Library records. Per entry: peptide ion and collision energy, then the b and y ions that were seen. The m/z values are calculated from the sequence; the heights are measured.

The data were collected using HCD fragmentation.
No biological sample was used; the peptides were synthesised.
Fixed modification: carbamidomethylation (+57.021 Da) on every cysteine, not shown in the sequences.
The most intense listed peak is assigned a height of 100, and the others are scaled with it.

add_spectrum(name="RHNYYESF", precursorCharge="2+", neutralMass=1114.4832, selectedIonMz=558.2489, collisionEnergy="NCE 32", mz=[571.274, 166.086, 863.379, 253.118, 734.337, 286.140, 408.210, 432.193, 950.411, 367.672, 294.167, 475.709], y=[100, 96, 94, 72, 63, 42, 33, 29, 19, 16, 15, 11], ann=["b4+", "y1+", "b6+", "y2+", "b5+", "b4++", "b3+", "b6++", "b7+", "b5++", "b2+", "b7++"])

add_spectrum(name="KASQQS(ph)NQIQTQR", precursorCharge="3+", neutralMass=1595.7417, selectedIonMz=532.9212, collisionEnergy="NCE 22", mz=[532.284, 476.698, 645.368, 952.388, 404.225, 200.139, 266.646, 323.188, 412.669, 710.287, 773.426, 824.330, 303.178, 387.217], y=[100, 14, 11, 10, 6, 3, 2, 2, 2, 2, 2, 2, 1, 1], ann=["y4+", "b8++", "y5+", "b8+", "y3+", "b2+", "y4++", "y5++", "b7++", "b6+", "y6+", "b7+", "y2+", "y6++"])

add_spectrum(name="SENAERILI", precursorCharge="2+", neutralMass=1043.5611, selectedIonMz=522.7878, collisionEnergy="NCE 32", mz=[828.494, 217.082, 714.451, 800.390, 687.306, 643.414, 132.102, 913.474, 245.186, 344.156, 514.371, 331.125, 402.162, 400.698], y=[100, 42, 37, 33, 30, 28, 19, 17, 11, 11, 10, 8, 3, 2], ann=["y7+", "b2+", "y6+", "b7+", "b6+", "y5+", "y1+", "b8+", "y2+", "b6++", "y4+", "b3+", "b4+", "b7++"])

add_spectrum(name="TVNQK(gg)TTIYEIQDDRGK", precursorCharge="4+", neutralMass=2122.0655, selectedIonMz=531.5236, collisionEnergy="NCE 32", mz=[562.273, 718.348, 831.432, 590.289, 201.123, 669.338, 960.474, 416.220, 475.262, 618.815, 719.862, 1123.538, 480.741, 360.235, 443.225, 840.931, 147.113, 359.678, 238.135, 315.166, 603.643, 204.134, 641.657, 887.458, 180.621, 444.233, 1236.622, 375.184, 560.957, 786.410, 1337.670, 343.185, 393.709, 1000.542], y=[100, 100, 65, 59, 56, 44, 43, 41, 38, 38, 36, 31, 25, 20, 12, 11, 10, 10, 8, 8, 7, 6, 6, 6, 5, 4, 4, 3, 3, 3, 3, 2, 2, 2], ann=["y9++", "y6+", "y7+", "y5+", "b2+", "y11++", "y8+", "y7++", "y4+", "y10++", "y12++", "y9+", "y8++", "y3+", "b4+", "y13++", "y1+", "y6++", "y4++", "b3+", "y14+++", "y2+", "y15+++", "b7+", "y3++", "b7++", "y10+", "y9+++", "y13+++", "b6+", "y11+", "b5++", "b6++", "b8+"])

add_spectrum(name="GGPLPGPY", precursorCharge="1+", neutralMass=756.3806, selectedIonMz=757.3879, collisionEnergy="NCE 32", mz=[433.208, 279.134, 336.155, 212.103, 479.261, 325.187, 422.240, 546.292, 643.345], y=[100, 75, 29, 27, 5, 4, 4, 2, 1], ann=["y4+", "y2+", "y3+", "b3+", "b6+", "b4+", "b5+", "y5+", "y6+"])

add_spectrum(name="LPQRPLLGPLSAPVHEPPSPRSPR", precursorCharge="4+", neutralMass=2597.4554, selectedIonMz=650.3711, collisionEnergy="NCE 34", mz=[678.363, 447.251, 757.397, 580.302, 875.546, 452.577, 893.495, 713.881, 387.204, 486.803, 829.131, 629.836, 511.773, 818.525, 705.441, 813.939, 211.144, 438.277, 476.257, 1243.752, 495.304, 543.345, 796.780, 890.976, 575.313, 175.119, 353.224, 505.267, 586.861, 592.357, 862.466, 272.172, 296.682, 359.204, 420.227, 594.320, 853.491, 972.599, 1022.538, 1085.683, 1172.715, 398.725, 409.766, 612.358, 754.094, 796.442], y=[100, 53, 38, 26, 24, 21, 17, 16, 15, 14, 13, 10, 9, 9, 8, 8, 6, 6, 6, 6, 5, 5, 5, 5, 4, 3, 3, 3, 3, 3, 3, 2, 2, 2, 2, 2, 2, 2, 2, 2, 2, 1, 1, 1, 1, 1], ann=["y12++", "y8++", "y14++", "y10++", "b8+", "y12+++", "y8+", "y13++", "y10+++", "b9++", "y23+++", "y11++", "y9++", "b7+", "b6+", "y15++", "b2+", "b8++", "y13+++", "b12+", "b4+", "b10++", "y22+++", "y17++", "y16+++", "y1+", "b6++", "y14+++", "b11++", "b5+", "y16++", "y2+", "b5++", "y3+", "y11+++", "y17+++", "b16++", "b9+", "y9+", "b10+", "b11+", "y7++", "b7++", "y5+", "y21+++", "y7+"])

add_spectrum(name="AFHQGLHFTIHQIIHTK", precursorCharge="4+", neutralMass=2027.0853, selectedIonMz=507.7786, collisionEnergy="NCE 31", mz=[604.001, 147.113, 739.446, 248.160, 219.113, 438.756, 498.303, 520.259, 611.388, 619.356, 385.219, 356.172, 645.331, 654.336, 709.360, 458.926, 396.201, 473.242, 822.444, 772.938, 469.735, 545.822, 576.801, 594.318, 876.505, 1152.595, 370.227, 430.556, 484.230, 558.314], y=[100, 67, 63, 48, 44, 44, 44, 44, 44, 41, 37, 30, 30, 30, 30, 26, 22, 22, 22, 15, 11, 11, 11, 11, 11, 11, 7, 7, 7, 7], ann=["y15+++", "y1+", "y6+", "y2+", "b2+", "y7++", "y4+", "b9++", "y5+", "y10++", "y3+", "b3+", "b11++", "b6+", "b12++", "y11+++", "b7++", "b12+++", "b14++", "y13++", "b8++", "y9++", "b10++", "b15+++", "y7+", "b10+", "y6++", "b11+++", "b4+", "y14+++"])

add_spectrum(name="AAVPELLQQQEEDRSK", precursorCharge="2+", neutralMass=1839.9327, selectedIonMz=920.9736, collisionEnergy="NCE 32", mz=[800.402, 1599.797, 1147.534, 1019.475, 1260.618, 390.246, 891.417, 143.081, 687.355, 581.329, 1373.702, 242.150, 763.358, 505.273, 634.315, 849.936, 468.245, 1502.745, 630.813, 694.413, 751.876, 339.203, 574.271], y=[100, 31, 25, 20, 20, 14, 14, 11, 11, 10, 10, 9, 9, 8, 8, 8, 4, 4, 2, 2, 2, 1, 1], ann=["y13++", "y13+", "y9+", "y8+", "y10+", "y3+", "y7+", "b2+", "y11++", "b6+", "y11+", "b3+", "y6+", "y4+", "y5+", "y14++", "b5+", "y12+", "y10++", "b7+", "y12++", "b4+", "y9++"])

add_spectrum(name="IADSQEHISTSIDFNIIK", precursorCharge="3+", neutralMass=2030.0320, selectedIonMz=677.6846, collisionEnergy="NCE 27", mz=[923.963, 959.481, 185.128, 1137.615, 866.449, 749.419, 634.392, 781.348, 949.535, 260.197, 694.383, 862.503, 1050.583, 1250.699, 147.113, 300.155, 758.904, 487.324, 491.235, 822.933, 373.281, 391.177, 829.886, 894.432, 1169.543, 1387.758, 1658.766, 431.755, 447.719, 585.275, 886.429], y=[100, 89, 38, 24, 20, 17, 11, 10, 10, 9, 8, 7, 7, 7, 6, 5, 4, 3, 3, 3, 2, 2, 2, 2, 2, 2, 2, 1, 1, 1, 1], ann=["y16++", "y17++", "b2+", "y10+", "y15++", "y6+", "y5+", "b7+", "y8+", "y2+", "y12++", "y7+", "y9+", "y11+", "y1+", "b3+", "y13++", "y4+", "b9++", "y14++", "y3+", "b7++", "b15++", "b8+", "b11+", "y12+", "b15+", "y7++", "b8++", "b11++", "b16++"])

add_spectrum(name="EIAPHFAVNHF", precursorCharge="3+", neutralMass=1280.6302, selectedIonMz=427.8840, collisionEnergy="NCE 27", mz=[436.214, 484.741, 520.259, 734.362, 166.086, 587.294, 303.145, 871.421, 417.188, 516.257, 243.134, 576.801], y=[100, 71, 44, 33, 28, 20, 12, 11, 9, 7, 3, 3], ann=["y7++", "y8++", "y9++", "y6+", "y1+", "y5+", "y2+", "y7+", "y3+", "y4+", "b2+", "y10++"])

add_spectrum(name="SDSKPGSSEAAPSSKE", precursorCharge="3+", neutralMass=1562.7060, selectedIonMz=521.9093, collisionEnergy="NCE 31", mz=[547.272, 274.140, 203.066, 618.309, 875.374, 438.191, 689.346, 946.411, 148.060, 450.219, 363.187, 276.155, 473.709, 681.331, 573.767, 309.658, 1017.448, 1146.527, 746.332, 572.267, 637.815, 659.299, 738.844, 290.098, 345.177], y=[100, 66, 21, 19, 17, 15, 14, 14, 13, 13, 11, 10, 10, 10, 9, 7, 7, 6, 5, 3, 3, 3, 3, 1, 1], ann=["y5+", "y5++", "b2+", "y6+", "b9+", "b9++", "y7+", "b10+", "y1+", "y4+", "y3+", "y2+", "b10++", "y14++", "y12++", "y6++", "b11+", "y12+", "b8+", "b6+", "y13++", "b7+", "y15++", "b3+", "y7++"])

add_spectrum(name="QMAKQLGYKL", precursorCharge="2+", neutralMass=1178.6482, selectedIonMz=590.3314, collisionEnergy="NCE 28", mz=[260.197, 920.556, 524.784, 480.282, 260.106, 849.519, 593.366, 526.302, 331.143, 721.424, 132.102, 1051.597, 423.260, 425.263, 700.381, 460.782, 459.238, 757.403], y=[100, 97, 49, 45, 37, 34, 30, 24, 23, 23, 20, 15, 12, 10, 8, 7, 6, 6], ann=["y2+", "y8+", "b9++", "y4+", "b2+", "y7+", "y5+", "y9++", "b3+", "y6+", "y1+", "y9+", "y3+", "y7++", "b6+", "y8++", "b4+", "b7+"])

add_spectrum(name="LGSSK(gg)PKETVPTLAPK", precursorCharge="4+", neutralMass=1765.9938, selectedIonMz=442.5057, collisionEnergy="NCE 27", mz=[313.697, 626.387, 244.166, 529.334, 171.113, 428.287, 521.780, 315.203, 571.314, 587.315, 147.113, 345.177, 258.145, 348.189, 471.256, 670.364, 684.367, 214.647], y=[100, 70, 60, 36, 35, 33, 30, 23, 21, 17, 13, 6, 5, 3, 3, 3, 3, 2], ann=["y6++", "y6+", "y2+", "y5+", "b2+", "y4+", "b9++", "y3+", "b10++", "b5+", "y1+", "b4+", "b3+", "b9+++", "b8++", "b12++", "b6+", "y4++"])